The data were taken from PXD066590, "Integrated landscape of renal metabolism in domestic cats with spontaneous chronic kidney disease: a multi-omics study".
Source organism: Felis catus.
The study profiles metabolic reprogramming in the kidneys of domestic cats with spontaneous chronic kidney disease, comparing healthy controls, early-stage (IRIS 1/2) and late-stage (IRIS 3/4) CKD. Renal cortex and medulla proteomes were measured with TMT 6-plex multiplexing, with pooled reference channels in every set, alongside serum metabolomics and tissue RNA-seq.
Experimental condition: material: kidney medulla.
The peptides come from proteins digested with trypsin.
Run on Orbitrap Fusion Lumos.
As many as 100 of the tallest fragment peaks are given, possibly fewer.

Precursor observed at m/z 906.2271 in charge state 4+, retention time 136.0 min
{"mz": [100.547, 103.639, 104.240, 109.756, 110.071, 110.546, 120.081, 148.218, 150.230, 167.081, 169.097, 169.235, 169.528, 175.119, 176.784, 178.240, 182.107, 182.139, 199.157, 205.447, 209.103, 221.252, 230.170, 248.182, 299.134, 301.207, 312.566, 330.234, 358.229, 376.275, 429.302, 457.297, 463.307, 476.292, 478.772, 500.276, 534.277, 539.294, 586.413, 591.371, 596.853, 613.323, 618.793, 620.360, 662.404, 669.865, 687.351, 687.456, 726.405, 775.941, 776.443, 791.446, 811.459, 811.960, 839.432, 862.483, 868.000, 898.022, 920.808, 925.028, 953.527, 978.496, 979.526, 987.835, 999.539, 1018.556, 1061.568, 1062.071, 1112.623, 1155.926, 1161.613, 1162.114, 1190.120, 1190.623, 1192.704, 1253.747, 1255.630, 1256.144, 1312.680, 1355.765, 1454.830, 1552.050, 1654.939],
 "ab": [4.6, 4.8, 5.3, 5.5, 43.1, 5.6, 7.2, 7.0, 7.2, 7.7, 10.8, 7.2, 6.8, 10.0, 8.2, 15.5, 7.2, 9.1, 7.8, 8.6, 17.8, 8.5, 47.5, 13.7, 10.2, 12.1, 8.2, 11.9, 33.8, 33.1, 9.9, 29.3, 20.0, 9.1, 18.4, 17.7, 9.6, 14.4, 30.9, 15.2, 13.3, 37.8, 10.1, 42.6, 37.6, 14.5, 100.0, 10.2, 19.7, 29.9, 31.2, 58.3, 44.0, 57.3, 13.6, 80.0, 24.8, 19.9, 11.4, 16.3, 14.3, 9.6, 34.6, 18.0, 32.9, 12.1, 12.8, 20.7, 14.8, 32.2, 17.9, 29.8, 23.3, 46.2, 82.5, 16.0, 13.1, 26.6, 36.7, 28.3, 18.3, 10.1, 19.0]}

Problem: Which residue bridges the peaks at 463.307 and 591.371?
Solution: With a residue mass of 128.059, glutamine (Q) matches the gap of 128.064.

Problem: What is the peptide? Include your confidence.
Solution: [+229.1629]-AEAADLRPGDIIVAINGESAEGMLHAEAQSK[+229.1629]
Confidence: 99%
Runners-up: n/a

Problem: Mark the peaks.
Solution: H immonium 110.071 | internal HA 209.103 | intact tag 230.170 | b1 301.207 | y1 376.275 | y2 463.307 | b7²⁺ 478.772 | y7²⁺ 500.276 | y3 591.371 | b10²⁺ 613.323 | y4 662.404 | b11²⁺ 669.865 | b5 687.351 | b12²⁺ 726.405 | b13²⁺ 775.941 | b13²⁺ M+1 776.443 | y5 791.446 | b14²⁺ 811.459 | b14²⁺ M+1 811.960 | y6 862.483 | b15²⁺ 868.000 | b25³⁺ 920.808 | b16²⁺ 925.028 | b17²⁺ 953.527 | y7 999.539 | b19²⁺ 1061.568 | b19²⁺ M+1 1062.071 | y8 1112.623 | b21²⁺ 1161.613 | b21²⁺ M+1 1162.114 | b22²⁺ 1190.120 | y21-NH3²⁺ 1190.623 | b23²⁺ 1255.630